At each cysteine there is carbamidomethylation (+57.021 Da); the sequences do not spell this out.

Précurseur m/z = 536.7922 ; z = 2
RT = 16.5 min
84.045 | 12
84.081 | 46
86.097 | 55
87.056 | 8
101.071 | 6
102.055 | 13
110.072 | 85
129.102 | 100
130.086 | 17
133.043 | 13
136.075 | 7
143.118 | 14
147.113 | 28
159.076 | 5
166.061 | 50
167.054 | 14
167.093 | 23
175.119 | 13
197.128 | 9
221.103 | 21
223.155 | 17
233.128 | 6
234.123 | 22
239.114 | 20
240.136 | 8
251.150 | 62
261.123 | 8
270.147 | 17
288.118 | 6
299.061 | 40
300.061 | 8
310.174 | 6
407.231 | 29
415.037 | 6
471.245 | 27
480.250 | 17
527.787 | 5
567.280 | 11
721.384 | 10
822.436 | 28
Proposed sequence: none found

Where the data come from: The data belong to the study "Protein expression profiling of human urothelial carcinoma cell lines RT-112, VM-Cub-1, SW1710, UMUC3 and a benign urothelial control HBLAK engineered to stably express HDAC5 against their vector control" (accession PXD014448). organism=Homo sapiens. Sample conditions: strain: RT-112; material: cultured cells; genotype: empty vector control; health: urothelial carcinoma; medium: DMEM GlutaMAX with 10% fetal calf serum. Protein cleavage by trypsin. Fragmentation by HCD; spectra measured on Q Exactive.